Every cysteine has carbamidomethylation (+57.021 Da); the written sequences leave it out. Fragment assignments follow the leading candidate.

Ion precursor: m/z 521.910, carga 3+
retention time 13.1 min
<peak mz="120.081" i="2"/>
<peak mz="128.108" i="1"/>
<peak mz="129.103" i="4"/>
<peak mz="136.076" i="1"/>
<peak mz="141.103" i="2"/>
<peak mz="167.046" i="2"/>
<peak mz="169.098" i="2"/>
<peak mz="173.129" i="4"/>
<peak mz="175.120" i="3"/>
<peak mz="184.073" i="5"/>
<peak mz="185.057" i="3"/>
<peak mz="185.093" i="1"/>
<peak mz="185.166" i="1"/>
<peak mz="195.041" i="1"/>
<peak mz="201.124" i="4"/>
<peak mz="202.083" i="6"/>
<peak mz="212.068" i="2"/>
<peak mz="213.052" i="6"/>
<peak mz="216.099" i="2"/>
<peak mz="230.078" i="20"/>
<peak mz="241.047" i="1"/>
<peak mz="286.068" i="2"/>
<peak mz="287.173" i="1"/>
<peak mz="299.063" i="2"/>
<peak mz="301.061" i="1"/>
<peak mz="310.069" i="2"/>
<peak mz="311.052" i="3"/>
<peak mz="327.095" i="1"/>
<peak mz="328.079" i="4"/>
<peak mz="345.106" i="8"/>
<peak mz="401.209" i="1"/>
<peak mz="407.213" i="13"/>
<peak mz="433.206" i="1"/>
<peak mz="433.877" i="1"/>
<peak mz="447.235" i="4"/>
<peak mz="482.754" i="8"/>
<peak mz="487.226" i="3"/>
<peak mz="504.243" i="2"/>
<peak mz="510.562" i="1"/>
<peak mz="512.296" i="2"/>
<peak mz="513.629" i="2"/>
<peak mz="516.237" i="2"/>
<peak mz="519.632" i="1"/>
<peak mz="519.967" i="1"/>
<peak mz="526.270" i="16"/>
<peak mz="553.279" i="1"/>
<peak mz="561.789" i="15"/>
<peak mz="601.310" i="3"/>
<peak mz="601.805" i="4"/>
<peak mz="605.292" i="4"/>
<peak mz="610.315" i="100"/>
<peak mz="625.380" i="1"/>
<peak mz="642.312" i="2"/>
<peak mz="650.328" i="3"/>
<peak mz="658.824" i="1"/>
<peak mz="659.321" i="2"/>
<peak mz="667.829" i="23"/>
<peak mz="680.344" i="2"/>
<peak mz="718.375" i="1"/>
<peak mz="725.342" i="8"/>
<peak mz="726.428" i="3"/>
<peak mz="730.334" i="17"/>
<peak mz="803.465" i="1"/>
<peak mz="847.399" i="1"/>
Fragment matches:
175.120  y1 +R
553.279  y5
650.328  y6 +P
447.235  y8^2 +SR
482.754  y9^2 +A
526.270  y10^2 +S
561.789  y11^2 +A
610.315  y12^2 +P
407.213  y12^3
667.829  y13^2 +D
725.342  y14^2 +D
230.078  b2 +ND
345.106  b3 +D
601.310  y12-H2O^2
601.805  y12-NH3^2
658.824  y13-H2O^2
659.321  y13-NH3^2
212.068  b2-H2O
213.052  b2-NH3
327.095  b3-H2O
328.079  b3-NH3
202.083  a2
516.237  parent-NH3^3
141.103  internal PA-CO
169.098  internal PA
120.081  imm. F
Possible identities:
- NDDPASASRPFSGSR, probability 99%
Calculated mass: 1562.7073 Da
Explained intensity: 74%
Cleavages seen: 10 of 14
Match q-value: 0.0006
Residues whose order the peaks leave open: S8-R9, F11-S14
Probable second peptide in the scan: VTPKGETELTAEER (3+), giving b2 201.124, y3 433.206, y4 504.243, y5 605.292, y6 718.375

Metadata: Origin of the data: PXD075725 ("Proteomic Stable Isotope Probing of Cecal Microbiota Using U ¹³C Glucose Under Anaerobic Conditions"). Experimental condition: organism: mouse cecal microbiota; treatment: 100% U-13C glucose labelling; medium: deoxygenated M9 medium with 0.3 g/L sodium thioglycolate; setting: anaerobic incubation. Cleaved with trypsin. Mass spectrometer: Orbitrap Fusion Lumos. Fragmentation method: HCD.